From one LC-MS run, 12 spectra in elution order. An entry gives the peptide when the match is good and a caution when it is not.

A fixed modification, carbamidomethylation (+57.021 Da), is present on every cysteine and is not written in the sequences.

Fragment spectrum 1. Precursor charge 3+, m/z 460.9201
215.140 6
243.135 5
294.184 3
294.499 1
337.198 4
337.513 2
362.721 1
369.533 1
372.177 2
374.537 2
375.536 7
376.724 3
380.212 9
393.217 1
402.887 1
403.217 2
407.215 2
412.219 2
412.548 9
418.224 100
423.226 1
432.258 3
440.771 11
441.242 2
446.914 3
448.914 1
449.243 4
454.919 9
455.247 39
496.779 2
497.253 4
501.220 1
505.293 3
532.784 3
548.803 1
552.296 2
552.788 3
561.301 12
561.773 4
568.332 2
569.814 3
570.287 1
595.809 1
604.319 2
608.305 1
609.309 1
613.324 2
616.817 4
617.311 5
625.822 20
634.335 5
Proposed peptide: not identified

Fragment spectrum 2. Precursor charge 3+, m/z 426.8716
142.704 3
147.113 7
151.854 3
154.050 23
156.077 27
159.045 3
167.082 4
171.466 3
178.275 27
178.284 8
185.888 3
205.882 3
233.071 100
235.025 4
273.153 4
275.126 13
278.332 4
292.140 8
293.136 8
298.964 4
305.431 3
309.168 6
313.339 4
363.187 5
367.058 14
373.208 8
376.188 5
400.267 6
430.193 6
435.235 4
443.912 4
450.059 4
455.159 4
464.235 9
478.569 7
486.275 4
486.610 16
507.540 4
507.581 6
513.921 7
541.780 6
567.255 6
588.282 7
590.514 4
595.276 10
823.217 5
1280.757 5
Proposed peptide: not identified

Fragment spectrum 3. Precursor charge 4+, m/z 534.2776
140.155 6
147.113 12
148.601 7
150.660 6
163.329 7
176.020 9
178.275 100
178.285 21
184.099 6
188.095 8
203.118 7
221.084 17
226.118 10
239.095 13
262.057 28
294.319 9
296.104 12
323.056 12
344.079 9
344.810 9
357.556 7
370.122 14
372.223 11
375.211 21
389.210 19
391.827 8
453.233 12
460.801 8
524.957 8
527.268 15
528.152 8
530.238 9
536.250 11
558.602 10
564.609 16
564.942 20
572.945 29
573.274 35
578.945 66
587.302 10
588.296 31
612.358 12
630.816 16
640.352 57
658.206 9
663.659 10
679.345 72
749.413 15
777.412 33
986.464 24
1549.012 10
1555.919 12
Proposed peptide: RQNQLHPSSAQSRSGQPQK
Match probability: 0.90
Other contenders: none
Mods: none; Monoisotopic mass: 2133.0788 Da; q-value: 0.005; Source protein: Adenomatous polyposis coli protein (APC, P25054); Position in protein: 1227-1245
Peaks accounted for: 147.113 y1; 372.223 y3; 587.302 y11^2; 630.816 y12^2; 679.345 y13^2; 453.233 y13^3; 527.268 b4; 640.352 b5; 777.412 b6; 389.210 b6^2; 588.296 b16^3; 612.358 a5; 749.413 a6

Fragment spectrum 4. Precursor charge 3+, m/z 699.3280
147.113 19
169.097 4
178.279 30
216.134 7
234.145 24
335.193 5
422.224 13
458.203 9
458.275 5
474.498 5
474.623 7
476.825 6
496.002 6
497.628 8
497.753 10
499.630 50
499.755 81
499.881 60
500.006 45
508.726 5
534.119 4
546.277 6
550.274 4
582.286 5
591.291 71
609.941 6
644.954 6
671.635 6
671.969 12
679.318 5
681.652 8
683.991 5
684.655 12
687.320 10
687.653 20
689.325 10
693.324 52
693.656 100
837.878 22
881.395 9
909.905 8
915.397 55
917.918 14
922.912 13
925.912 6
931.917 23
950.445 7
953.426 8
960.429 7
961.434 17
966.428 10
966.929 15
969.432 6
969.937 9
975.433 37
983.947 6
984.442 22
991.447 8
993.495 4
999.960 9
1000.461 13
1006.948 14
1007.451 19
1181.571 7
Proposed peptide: unidentified

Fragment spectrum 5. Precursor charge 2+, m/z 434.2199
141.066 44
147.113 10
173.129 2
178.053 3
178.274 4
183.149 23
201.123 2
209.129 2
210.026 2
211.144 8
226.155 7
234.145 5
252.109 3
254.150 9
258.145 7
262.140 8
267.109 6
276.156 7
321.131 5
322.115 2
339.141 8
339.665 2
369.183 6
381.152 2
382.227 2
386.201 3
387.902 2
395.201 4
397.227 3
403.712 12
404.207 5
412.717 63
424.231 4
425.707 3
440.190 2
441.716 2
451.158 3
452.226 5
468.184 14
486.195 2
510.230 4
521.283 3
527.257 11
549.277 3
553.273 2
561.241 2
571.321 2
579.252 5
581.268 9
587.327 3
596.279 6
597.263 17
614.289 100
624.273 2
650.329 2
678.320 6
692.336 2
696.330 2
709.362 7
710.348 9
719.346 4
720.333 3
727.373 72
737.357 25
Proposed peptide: unidentified

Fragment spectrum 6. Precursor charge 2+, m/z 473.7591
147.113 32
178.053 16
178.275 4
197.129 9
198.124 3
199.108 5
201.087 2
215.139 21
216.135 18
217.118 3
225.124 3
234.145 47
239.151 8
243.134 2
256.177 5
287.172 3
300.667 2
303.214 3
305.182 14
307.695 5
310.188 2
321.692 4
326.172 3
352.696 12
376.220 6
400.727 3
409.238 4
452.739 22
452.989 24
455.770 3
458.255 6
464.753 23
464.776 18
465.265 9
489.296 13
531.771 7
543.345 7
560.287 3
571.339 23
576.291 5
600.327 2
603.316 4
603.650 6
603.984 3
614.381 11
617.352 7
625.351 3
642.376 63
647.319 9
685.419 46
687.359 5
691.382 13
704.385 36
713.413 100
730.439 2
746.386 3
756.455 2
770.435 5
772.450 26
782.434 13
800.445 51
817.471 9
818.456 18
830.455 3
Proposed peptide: ELSQWRK
Match probability: 0.95
Other contenders: none
Mods: none; Monoisotopic mass: 945.5032 Da; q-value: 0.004
Peaks accounted for: 147.113 y1; 303.214 y2; 489.296 y3; 617.352 y4; 704.385 y5; 352.696 y5^2; 817.471 y6; 409.238 y6^2; 243.134 b2; 600.327 y4-17; 300.667 y4-17^2; 687.359 y5-17; 800.445 y6-17; 400.727 y6-17^2; 225.124 b2-18; 215.139 a2; 464.753 parent-18^2
Likely co-fragmented peptide: VRAMLAASK, 2+, precursor 473.78. Ions: 234.145 y2; 256.177 b2; 305.182 y3; 376.220 y4; 458.255 b4; 571.339 b5; 642.376 b6; 691.382 y7; 713.413 b7

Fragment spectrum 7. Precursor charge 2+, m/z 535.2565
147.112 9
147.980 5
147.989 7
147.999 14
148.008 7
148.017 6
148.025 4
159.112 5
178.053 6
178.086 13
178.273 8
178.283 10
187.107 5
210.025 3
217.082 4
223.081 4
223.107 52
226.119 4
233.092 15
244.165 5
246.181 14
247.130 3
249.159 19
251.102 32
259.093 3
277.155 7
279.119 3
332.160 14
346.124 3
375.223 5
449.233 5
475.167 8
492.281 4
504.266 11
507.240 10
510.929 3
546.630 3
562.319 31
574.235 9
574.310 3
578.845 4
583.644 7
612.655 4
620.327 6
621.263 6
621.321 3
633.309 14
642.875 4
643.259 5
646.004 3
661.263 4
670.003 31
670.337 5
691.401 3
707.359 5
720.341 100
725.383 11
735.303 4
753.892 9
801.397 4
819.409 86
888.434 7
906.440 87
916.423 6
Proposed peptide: YSVSEEEVK
Match probability: 0.99
Other contenders: none
Mods: none; Monoisotopic mass: 1068.4975 Da; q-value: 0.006; Source protein: Uveal autoantigen with coiled-coil domains and ankyrin repeats (UACA, Q9BZF9); Position in protein: 1016-1024
Peaks accounted for: 147.112 y1; 246.181 y2; 375.223 y3; 504.266 y4; 633.309 y5; 720.341 y6; 819.409 y7; 906.440 y8; 251.102 b2; 801.397 y7-18; 888.434 y8-18; 233.092 b2-18; 332.160 b3-18; 223.107 a2; 159.112 int. SV-28; 187.107 int. SV; 217.082 int. SE; 259.093 int. EE; 346.124 int. SEE; 475.167 int. SEEE

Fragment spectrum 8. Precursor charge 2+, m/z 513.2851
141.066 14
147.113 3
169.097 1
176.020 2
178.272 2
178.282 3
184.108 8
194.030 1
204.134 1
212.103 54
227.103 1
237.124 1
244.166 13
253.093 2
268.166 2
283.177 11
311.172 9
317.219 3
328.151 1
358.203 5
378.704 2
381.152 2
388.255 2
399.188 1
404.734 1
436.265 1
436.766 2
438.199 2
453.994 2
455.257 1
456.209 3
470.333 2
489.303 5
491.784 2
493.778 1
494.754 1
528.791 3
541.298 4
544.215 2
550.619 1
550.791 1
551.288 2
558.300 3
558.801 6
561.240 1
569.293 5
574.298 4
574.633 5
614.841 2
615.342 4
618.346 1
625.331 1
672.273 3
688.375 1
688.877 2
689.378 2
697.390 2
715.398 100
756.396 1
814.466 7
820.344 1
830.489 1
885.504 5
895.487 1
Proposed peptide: unassigned

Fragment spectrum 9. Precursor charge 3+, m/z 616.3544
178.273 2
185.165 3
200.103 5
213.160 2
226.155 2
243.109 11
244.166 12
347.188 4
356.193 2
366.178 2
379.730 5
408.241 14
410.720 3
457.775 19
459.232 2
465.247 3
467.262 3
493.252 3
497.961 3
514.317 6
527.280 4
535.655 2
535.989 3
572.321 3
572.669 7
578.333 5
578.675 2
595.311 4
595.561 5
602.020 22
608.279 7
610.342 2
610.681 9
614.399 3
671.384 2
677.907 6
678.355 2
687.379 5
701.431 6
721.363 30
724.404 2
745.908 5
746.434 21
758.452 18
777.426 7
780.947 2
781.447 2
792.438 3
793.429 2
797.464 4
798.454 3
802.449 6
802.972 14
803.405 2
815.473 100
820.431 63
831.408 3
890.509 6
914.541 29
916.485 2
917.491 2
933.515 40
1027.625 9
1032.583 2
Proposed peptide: no reliable match

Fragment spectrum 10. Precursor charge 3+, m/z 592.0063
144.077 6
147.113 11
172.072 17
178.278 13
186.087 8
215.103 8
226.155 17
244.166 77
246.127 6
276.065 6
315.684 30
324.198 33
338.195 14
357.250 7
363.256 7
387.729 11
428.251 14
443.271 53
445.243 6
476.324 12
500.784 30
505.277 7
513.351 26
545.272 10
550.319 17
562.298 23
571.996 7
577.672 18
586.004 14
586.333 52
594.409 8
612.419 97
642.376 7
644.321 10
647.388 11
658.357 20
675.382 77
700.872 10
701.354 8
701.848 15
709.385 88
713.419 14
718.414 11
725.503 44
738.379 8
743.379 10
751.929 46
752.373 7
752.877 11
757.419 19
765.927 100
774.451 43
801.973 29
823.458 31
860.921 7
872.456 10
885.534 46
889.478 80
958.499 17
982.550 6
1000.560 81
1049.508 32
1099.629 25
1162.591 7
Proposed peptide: unknown

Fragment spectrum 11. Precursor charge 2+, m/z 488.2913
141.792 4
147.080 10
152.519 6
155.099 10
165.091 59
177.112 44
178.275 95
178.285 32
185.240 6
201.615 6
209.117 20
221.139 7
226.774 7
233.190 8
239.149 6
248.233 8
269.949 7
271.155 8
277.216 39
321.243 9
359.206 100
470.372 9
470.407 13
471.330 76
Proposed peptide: no peptide assigned

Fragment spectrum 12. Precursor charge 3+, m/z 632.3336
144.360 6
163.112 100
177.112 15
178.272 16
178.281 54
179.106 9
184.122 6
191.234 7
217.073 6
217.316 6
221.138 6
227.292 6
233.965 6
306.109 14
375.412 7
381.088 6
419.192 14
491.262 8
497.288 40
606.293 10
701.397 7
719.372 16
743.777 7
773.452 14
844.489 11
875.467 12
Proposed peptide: unidentified

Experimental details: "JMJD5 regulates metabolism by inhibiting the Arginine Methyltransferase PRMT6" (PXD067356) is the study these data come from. The study's record names Homo sapiens and Mus musculus. PAC digest on HILIC beads (KingFisher) with trypsin; nanoLC on 25 cm Aurora C18 column, 70 min gradient; Orbitrap Fusion Lumos, DIA mode (45 windows). Sample conditions: genotype: JMJD5 wild type. Protease: trypsin. The fragmentation method was HCD, and the measurements were made on Orbitrap Fusion Lumos.